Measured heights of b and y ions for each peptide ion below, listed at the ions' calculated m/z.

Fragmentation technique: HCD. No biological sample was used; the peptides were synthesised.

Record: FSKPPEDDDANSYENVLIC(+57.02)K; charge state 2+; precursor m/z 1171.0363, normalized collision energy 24
peak 307.143 15 <y2+>,
peak 363.203 6 <b3+>,
peak 420.228 11 <y3+>,
peak 460.255 3 <b4+>,
peak 533.312 10 <y4+>,
peak 686.351 2 <b6+>,
peak 746.423 4 <y6+>,
peak 801.378 6 <b7+>,
peak 855.350 2 <b15++>,
peak 904.884 4 <b16++>,
peak 916.405 6 <b8+>,
peak 989.939 100 <y17++>,
peak 1031.432 4 <b9+>,
peak 1038.529 2 <y8+>,
peak 1053.986 11 <y18++>,
peak 1097.984 2 <b19++>,
peak 1102.469 3 <b10+>,
peak 1310.641 4 <y11+>,
peak 1425.668 7 <y12+>,
peak 1540.695 4 <y13+>,
peak 1655.722 3 <y14+>,
peak 1808.761 3 <b16+>,
peak 1881.817 3 <y16+>,
peak 1921.845 3 <b17+>,
peak 1978.870 7 <y17+>

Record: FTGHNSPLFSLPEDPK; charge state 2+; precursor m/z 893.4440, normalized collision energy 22
peak 147.113 4 <y1+>,
peak 244.166 100 <y2+>,
peak 359.193 3 <y3+>,
peak 443.204 13 <b4+>,
peak 557.247 5 <b5+>,
peak 585.288 27 <y5+>,
peak 644.279 9 <b6+>,
peak 698.372 3 <y6+>,
peak 740.875 7 <y13++>,
peak 769.386 12 <y14++>,
peak 771.865 3 <b14++>,
peak 785.404 8 <y7+>,
peak 819.910 3 <y15++>,
peak 820.391 5 <b15++>,
peak 854.416 12 <b8+>,
peak 932.472 4 <y8+>,
peak 1001.484 6 <b9+>,
peak 1088.516 3 <b10+>,
peak 1142.609 13 <y10+>,
peak 1201.600 16 <b11+>,
peak 1229.641 8 <y11+>,
peak 1343.684 9 <y12+>,
peak 1542.722 65 <b14+>

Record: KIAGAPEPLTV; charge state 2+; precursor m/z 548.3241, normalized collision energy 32
peak 118.086 21 <y1+>,
peak 219.134 73 <y2+>,
peak 242.186 3 <b2+>,
peak 269.671 3 <b6++>,
peak 313.223 2 <b3+>,
peak 334.192 3 <b7++>,
peak 370.245 2 <b4+>,
peak 382.719 14 <b8++>,
peak 429.271 19 <y4+>,
peak 441.282 29 <b5+>,
peak 489.785 7 <b10++>,
peak 655.366 3 <y6+>,
peak 667.377 100 <b7+>,
peak 877.514 54 <b9+>,
peak 978.562 7 <b10+>

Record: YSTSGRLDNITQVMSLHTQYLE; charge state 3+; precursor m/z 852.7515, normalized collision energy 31
peak 148.060 80 <y1+>,
peak 251.103 33 <b2+>,
peak 261.145 73 <y2+>,
peak 497.733 10 <b9++>,
peak 552.266 16 <y4+>,
peak 554.275 15 <b10++>,
peak 604.799 25 <b11++>,
peak 668.828 17 <b12++>,
peak 718.362 30 <b13++>,
peak 790.373 22 <y6+>,
peak 880.416 41 <b8+>,
peak 952.470 28 <b17++>,
peak 952.975 22 <y16++>,
peak 990.489 16 <y8+>,
peak 994.459 100 <b9+>,
peak 1002.994 46 <b18++>,
peak 1067.023 76 <b19++>,
peak 1107.543 45 <b10+>,
peak 1121.530 60 <y9+>,
peak 1148.555 66 <b20++>,
peak 1208.591 27 <b11+>,
peak 1220.598 11 <y10+>,
peak 1336.649 31 <b12+>,
peak 1435.718 21 <b13+>,
peak 1566.758 12 <b14+>,
peak 1766.874 14 <b16+>